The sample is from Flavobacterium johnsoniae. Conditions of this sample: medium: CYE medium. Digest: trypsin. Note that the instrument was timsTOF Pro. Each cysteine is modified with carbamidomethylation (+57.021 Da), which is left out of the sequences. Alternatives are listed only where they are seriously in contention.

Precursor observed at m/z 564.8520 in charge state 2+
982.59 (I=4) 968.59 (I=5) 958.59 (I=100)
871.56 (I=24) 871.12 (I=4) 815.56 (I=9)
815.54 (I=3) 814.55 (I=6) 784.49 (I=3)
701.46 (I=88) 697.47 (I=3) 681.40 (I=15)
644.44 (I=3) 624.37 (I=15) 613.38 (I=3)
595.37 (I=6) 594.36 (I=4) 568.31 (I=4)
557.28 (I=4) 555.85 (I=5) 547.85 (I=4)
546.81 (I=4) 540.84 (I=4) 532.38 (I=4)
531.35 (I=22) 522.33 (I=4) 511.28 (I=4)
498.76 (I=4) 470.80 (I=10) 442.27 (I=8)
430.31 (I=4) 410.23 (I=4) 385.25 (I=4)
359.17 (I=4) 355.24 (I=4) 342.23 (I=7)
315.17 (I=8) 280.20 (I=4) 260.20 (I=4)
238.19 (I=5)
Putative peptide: GISGLGLTLGIK
Confidence in the match: weak, 50%
Other contenders: GISGLGLTLGLK, weak, 50%
Matched peaks (top candidate): 260.20 y2, 430.31 y4, 531.35 y5, 644.44 y6, 701.46 y7, 814.55 y8, 871.56 y9, 958.59 y10, 315.17 b4, 982.59 b11, 342.23 y7-H2O^2+, 470.80 y10-H2O^2+, 410.23 b5-H2O, 681.40 b8-H2O, 555.85 prec-H2O^2+